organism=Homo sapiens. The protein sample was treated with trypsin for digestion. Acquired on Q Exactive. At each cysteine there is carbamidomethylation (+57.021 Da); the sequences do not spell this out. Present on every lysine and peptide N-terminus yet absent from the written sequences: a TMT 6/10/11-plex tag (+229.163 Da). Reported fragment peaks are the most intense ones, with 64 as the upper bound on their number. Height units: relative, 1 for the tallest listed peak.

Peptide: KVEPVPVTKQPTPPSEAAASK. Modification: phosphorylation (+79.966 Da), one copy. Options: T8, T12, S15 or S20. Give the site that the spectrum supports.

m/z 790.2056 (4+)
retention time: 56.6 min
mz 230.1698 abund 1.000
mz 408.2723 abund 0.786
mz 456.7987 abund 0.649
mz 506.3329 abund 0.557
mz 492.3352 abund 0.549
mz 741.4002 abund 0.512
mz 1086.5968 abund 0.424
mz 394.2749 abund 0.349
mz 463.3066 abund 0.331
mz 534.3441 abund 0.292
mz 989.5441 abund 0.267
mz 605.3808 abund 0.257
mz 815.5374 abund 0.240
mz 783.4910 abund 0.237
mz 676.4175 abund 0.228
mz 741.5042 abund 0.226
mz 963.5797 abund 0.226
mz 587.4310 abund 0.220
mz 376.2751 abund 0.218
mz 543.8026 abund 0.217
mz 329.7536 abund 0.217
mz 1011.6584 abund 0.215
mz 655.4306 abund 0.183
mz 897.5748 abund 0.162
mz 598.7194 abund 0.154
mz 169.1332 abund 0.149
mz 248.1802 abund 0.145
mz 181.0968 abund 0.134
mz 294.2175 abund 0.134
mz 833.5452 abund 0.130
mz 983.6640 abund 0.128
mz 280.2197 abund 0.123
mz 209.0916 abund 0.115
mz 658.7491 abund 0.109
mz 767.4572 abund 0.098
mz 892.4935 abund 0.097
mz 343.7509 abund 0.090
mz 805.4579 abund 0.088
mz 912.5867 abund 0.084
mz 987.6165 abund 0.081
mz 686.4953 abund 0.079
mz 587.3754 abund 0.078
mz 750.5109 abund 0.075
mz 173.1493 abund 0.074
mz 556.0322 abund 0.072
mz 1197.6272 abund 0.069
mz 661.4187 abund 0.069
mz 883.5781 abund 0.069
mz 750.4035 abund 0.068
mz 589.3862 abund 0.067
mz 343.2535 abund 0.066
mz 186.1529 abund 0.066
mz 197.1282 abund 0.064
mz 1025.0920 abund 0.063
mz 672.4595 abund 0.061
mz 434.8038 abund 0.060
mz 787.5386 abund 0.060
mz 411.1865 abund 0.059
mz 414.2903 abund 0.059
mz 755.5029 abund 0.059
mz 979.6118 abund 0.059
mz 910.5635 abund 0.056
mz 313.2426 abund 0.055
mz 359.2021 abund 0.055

The evidence from y(9)(2+) at 543.8026, y(8) at 989.5441 and y(9) at 1086.5968 fits T12 and not S15. A fit to b(10)(3+) at 598.7194, b(9)(2+) at 833.5452 and b(10)(2+) at 897.5748 is obtained with T12 and not with T8. The signal assigned to y(2) at 463.3066, y(3) at 534.3441 and y(9) at 1086.5968 is compatible with T12 and not with S20. Answer: T12 (KVEPVPVTKQPT(ph)PPSEAAASK).

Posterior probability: 99%
Peak assignments: 169.1332 -> PV-CO internal, 197.1282 -> PV internal, 230.1698 -> intact tag, 294.2175 -> b(1)(2+), 343.7509 -> b(2)(2+), 376.2751 -> y(1), 408.2723 -> b(3)(2+), 411.1865 -> PPSE internal, 456.7987 -> b(4)(2+), 463.3066 -> y(2), 506.3329 -> b(5)(2+), 534.3441 -> y(3), 543.8026 -> y(9)(2+), 556.0322 -> b(9)(3+), 587.3754 -> y(4)-H2O, 587.4310 -> b(1), 598.7194 -> b(10)(3+), 605.3808 -> y(4), 655.4306 -> PVTK internal, 676.4175 -> y(5), 686.4953 -> b(2), 783.4910 -> PVTKQ internal, 787.5386 -> a(3), 805.4579 -> y(6), 815.5374 -> b(3), 833.5452 -> b(9)(2+), 892.4935 -> y(7), 897.5748 -> b(10)(2+), 912.5867 -> b(4), 983.6640 -> a(5), 987.6165 -> b(12)-H3PO4(2+), 989.5441 -> y(8), 1011.6584 -> b(5), 1025.0920 -> y(16)-H3PO4(2+), 1086.5968 -> y(9)